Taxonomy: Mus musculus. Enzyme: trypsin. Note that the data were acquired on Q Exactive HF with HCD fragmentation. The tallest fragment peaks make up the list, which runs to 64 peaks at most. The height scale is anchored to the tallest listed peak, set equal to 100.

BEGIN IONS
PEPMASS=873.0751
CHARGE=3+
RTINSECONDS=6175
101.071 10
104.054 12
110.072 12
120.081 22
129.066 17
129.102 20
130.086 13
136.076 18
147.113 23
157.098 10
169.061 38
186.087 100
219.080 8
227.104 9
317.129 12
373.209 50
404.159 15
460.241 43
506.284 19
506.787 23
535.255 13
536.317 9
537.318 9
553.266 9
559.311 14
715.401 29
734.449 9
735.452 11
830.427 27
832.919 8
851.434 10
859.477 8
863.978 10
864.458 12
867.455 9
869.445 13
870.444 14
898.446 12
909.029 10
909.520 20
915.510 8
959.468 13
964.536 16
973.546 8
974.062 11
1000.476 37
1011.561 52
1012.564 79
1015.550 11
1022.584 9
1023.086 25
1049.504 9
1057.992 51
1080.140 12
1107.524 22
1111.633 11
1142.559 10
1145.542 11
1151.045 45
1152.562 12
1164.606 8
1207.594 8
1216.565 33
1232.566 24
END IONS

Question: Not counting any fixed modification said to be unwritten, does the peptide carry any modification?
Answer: Yes, modified as follows: deamidation on N17.

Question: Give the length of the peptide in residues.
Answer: Residue count: 24.

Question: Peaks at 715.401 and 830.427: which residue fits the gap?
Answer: Difference 115.026, in line with asparagine (N) with deamidation (residue mass 115.027).

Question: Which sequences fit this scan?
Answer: GQMSVDGFMRYLSGEEN(deam)GVVSPEK
ID confidence: 99%
Lower-ranked matches: none

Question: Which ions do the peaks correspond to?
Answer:
186.087,b2
1057.992,y19^2+
373.209,y3
1151.045,y21^2+
460.241,y4
169.061,b2-17
1000.476,y18^2+
1216.565,y22^2+
715.401,y7
830.427,y8
1232.566,y12
147.113,y1
120.081,immonium F
1107.524,y20^2+
129.102,y1-18
136.076,immonium Y
404.159,b4
559.311,y5
959.468,y9
130.086,y1-17
317.129,b3
104.054,immonium M
1145.542,y11
157.098,int. GV
101.071,immonium Q
227.104,int. PE
832.919,y15^2+
219.080,int. MS

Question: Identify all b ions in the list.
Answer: b2, b3 and b4.

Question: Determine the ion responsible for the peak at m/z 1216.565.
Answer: It is y22^2+ at m/z 1216.565: the last 22 residues (MSVDGFMRYLSGEENGVVSPEK), charge 2+.

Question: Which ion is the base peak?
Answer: m/z 186.087 is due to b2, that is, the first 2 residues (GQ), charge 1+.

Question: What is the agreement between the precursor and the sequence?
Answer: Compared with the calculated m/z (873.0685), the error amounts to +7.6 ppm.